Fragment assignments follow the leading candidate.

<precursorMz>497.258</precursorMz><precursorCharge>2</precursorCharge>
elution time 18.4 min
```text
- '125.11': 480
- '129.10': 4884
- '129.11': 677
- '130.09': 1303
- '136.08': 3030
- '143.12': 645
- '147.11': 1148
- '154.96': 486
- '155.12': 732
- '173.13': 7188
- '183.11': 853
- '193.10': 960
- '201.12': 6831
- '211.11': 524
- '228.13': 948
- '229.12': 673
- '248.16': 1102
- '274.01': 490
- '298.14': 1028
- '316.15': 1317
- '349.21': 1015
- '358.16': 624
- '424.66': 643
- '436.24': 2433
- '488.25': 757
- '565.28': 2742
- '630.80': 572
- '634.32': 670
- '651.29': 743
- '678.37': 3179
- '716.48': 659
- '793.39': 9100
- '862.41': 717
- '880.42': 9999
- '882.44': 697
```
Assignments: 147.11 y1 +K; 248.16 y2 +T; 349.21 y3 +T; 436.24 y4 +S; 565.28 y5 +E; 678.37 y6 +L; 793.39 y7 +D; 880.42 y8 +S; 201.12 b2 +LS; 316.15 b3 +D; 129.10 y1-H2O; 130.09 y1-NH3; 862.41 y8-H2O; 183.11 b2-H2O; 298.14 b3-H2O; 173.13 a2; 488.25 precursor-H2O^2; 229.12 int DL; 358.16 int DLE
Ranking:
  LSDLESTTK 0.99
Chemical formula: C41H72N10O18
Calculated mass: 992.5026 Da
Explained intensity: 81%
Backbone bonds with an ion: 8 of 8
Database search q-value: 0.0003
Source protein: Large ribosomal subunit protein bL28m (DDB_G0281601, Q54TR3)
Position in protein: 132-140
Residues whose order the peaks leave open: none

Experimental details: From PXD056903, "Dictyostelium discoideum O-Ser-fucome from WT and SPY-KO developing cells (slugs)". organism=Dictyostelium discoideum. The sample: strain: AX3; genotype: wild type; treatment: immunoprecipitation with anti-O-Ser-fucose antibody; extract: anti-FOS immunoprecipitate. Enzyme: trypsin. How were the spectra acquired? On Q Exactive Plus, using HCD.